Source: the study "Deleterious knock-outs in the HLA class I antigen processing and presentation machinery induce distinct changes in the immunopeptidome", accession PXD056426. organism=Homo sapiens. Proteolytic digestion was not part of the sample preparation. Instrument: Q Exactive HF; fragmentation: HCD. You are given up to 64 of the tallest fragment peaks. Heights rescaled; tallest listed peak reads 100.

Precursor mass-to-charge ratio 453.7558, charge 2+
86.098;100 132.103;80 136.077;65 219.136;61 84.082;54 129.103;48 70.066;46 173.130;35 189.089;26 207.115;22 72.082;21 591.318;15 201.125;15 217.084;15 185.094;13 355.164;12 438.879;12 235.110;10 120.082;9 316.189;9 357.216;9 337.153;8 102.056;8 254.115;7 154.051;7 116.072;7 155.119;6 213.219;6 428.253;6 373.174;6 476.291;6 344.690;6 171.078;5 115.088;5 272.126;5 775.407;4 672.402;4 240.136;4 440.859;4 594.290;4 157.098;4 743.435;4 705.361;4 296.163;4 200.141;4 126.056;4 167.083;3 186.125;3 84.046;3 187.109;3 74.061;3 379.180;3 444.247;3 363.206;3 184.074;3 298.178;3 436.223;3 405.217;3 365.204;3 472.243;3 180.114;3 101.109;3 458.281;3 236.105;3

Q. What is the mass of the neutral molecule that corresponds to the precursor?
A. The value is 905.497 Da, the product of (m/z − 1.00728) and 2.

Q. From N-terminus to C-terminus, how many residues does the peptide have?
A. 8 residues long.

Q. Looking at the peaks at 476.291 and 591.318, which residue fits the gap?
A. Observed 115.027, residue mass 115.027, matched to aspartate (D).

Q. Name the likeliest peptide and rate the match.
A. YAKIDPSL
Confidence in the match: confident

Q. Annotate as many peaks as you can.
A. 70.066 [imm(P)], 84.082 [imm(K-NH3)], 86.098 [imm(L/I)], 101.109 [imm(K)], 132.103 [y1], 136.077 [imm(Y)], 157.098 [int. PS-CO], 167.083 [int. PS-H2O], 185.094 [int. PS], 200.141 [int. AK], 201.125 [y2-H2O], 207.115 [a2], 219.136 [y2], 235.110 [b2], 296.163 [b5++], 298.178 [y3-H2O], 316.189 [y3], 344.690 [b6++], 357.216 [int. KID], 363.206 [b3], 428.253 [int. AKID], 458.281 [b4-H2O], 476.291 [b4], 591.318 [b5], 672.402 [y6], 743.435 [y7], 775.407 [b7]